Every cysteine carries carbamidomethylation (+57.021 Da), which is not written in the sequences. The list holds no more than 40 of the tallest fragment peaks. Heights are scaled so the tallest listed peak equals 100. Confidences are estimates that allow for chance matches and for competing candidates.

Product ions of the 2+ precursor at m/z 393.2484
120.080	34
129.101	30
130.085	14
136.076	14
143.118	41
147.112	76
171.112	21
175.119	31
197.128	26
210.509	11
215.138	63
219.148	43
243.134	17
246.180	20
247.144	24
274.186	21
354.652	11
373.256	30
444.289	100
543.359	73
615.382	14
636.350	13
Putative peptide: ELVAVVR (prob. 99%)
Mods: none; Theoretical neutral mass: 784.4807 Da; Intensity explained: 55%; Order not shown by the fragments: E1-L2
Annotation: {"143.118": "int. VA-CO", "171.112": "int. VA", "175.119": "y1", "215.138": "a2", "243.134": "b2", "274.186": "y2", "373.256": "y3", "444.289": "y4", "543.359": "y5"}

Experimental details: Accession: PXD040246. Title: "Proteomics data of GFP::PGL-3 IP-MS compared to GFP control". Organism: Caenorhabditis elegans. Conditions of this sample: material: embryos; treatment: heat stress (26 °C); extract: GFP-Trap immunoprecipitation. Digestion of the proteins employed trypsin. The instrument in this experiment was Orbitrap Exploris 480; ions were fragmented by HCD.